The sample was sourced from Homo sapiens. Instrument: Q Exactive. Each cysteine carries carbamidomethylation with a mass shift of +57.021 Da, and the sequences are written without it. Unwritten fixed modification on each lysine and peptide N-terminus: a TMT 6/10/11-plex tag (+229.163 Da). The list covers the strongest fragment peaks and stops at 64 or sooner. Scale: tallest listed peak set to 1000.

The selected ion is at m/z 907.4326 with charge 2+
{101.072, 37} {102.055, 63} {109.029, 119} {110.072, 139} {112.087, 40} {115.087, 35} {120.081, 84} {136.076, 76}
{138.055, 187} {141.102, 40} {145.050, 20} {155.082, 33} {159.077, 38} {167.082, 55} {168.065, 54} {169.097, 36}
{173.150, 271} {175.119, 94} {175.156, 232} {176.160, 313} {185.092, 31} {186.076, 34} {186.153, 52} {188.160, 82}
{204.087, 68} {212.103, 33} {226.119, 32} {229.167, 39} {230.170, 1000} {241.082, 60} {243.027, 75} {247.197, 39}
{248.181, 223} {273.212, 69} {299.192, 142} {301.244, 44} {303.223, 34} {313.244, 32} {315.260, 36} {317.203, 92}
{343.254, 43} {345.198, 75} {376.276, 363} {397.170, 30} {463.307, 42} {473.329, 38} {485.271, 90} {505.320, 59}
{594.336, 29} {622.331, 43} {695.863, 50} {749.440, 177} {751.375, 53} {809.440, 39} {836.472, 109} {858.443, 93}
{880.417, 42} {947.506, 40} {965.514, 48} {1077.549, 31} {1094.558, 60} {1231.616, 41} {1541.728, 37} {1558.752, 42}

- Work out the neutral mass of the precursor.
  That works out to 1812.851 Da: (m/z − 1.00728) × 2.

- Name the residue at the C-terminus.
  Residue: lysine (K).

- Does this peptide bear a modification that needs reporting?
  Yes, list phosphorylation on S1.

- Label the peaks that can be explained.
  y1 at 376.28 | y2 at 505.32 | y4 at 749.44 | y5 at 836.47 | y6 at 965.51 | y7 at 1094.56 | y8 at 1231.62 | b1 at 397.17 | y6-H2O at 947.51 | b2-H3PO4 at 485.27 | b3-H3PO4 at 622.33 | b4-H3PO4 at 751.38 | b5-H3PO4 at 880.42 | p-H3PO4++ at 858.44 | imm(E) at 102.06 | imm(H) at 110.07 | imm(F) at 120.08 | tag ion at 230.17

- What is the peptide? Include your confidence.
  S[Phospho]WHEESPFEK (very strong)